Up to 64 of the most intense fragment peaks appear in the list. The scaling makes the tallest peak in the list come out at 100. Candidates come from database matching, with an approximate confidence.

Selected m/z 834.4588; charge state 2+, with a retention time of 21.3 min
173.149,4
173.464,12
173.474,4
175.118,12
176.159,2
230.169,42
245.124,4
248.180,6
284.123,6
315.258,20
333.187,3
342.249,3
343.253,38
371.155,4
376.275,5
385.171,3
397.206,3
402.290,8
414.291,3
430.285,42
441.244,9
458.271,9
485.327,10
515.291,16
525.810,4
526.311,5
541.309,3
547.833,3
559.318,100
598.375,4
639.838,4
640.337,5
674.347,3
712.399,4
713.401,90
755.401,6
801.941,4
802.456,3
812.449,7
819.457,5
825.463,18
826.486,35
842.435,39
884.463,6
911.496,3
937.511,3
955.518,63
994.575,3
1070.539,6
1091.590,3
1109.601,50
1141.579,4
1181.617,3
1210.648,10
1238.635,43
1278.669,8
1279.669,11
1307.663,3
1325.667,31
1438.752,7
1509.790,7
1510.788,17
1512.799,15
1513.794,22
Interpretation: [TMT6plex]-LSPADIPADTPVSR [0.99]
Modified residues: a TMT 6/10/11-plex tag on the N-terminus | Formula: C70[13C]4H123N18[15N]O24 | Precursor mass error: -3.7 ppm | Explained intensity: 75% | Backbone bonds with an ion: 10 of 13 | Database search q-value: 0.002 | Source protein: Tetratricopeptide repeat and J domain-containing co-chaperone DNJ1 (CTHT_0048310, G0SAZ2) | Observed mass: 1666.903 Da | Order not shown by the fragments: P7-A8, P11-S13
Ions assigned: 175.118 [y1] | 230.169 [tag ion] | 245.124 [y2-NH3] | 284.123 [internal PAD] | 315.258 [a1] | 343.253 [b1] | 371.155 [internal SPAD] | 385.171 [internal PADT] | 397.206 [internal PADI] | 402.290 [a2] | 430.285 [b2] | 441.244 [y4-NH3] | 458.271 [y4] | 541.309 [y5-H2O] | 559.318 [y5] | 598.375 [b4] | 674.347 [y6] | 713.401 [b5] | 826.486 [b6] | 842.435 [y8] | 937.511 [y9-H2O] | 955.518 [y9] | 994.575 [b8] | 1070.539 [y10] | 1091.590 [b9-H2O] | 1109.601 [b9] | 1141.579 [y11] | 1210.648 [b10] | 1238.635 [y12] | 1307.663 [y13-H2O] | 1325.667 [y13]

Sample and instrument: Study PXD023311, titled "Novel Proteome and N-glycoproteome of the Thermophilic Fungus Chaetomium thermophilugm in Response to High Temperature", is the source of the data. The sample was taken from Thermochaetoides thermophila. Experimental condition: strain: CGMCC 3.17990; material: mycelium; medium: CCM medium; time: 3 days growth; temperature: 30, 50 and 55 °C mixed in one TMT set; fraction: 16. Cleavage enzyme: trypsin. Run on Q Exactive Plus, fragmented with HCD.